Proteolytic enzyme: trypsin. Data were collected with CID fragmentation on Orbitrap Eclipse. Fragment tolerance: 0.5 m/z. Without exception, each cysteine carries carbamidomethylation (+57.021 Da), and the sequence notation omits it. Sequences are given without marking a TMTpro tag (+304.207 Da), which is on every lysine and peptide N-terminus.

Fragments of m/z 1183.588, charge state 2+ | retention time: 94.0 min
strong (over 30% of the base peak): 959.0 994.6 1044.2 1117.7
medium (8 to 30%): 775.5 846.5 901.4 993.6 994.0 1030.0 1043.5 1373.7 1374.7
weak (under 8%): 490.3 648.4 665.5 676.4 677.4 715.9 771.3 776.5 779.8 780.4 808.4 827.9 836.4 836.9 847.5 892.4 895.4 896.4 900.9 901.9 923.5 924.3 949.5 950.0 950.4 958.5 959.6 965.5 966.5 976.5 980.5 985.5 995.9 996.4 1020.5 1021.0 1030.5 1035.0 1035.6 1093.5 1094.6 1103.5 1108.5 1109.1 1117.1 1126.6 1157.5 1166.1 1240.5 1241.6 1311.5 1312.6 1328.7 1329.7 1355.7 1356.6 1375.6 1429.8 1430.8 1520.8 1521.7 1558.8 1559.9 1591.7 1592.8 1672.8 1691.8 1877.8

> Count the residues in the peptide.
The peptide is 18 residues long.

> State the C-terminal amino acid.
That is aspartate (D).

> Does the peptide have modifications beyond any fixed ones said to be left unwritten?
Modifications to report: none.

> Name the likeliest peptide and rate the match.
  GQWVAFPTHTELEDAVFD (prob. 99%)

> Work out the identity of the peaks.
676.4,b(3)
775.5,b(4)
776.5,b(4) 13C
808.4,y(7)
836.4,b(12)^2
846.5,b(5)
901.4,b(13)^2
958.5,b(14)^2
993.6,b(6)
994.0,y(17)-H2O^2 or b(15)^2
1043.5,b(16)^2
1328.7,b(9)
1373.7,y(12)

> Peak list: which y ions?
y7 and y12.

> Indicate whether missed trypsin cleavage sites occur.
No missed sites.

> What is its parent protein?
Polyribonucleotide nucleotidyltransferase (pnp, A0ABY3WHJ1), residues 166 to 183.

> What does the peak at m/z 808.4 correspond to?
The ion observed at m/z 808.4 is y(7). It represents the last 7 residues (LEDAVFD), charge 1+.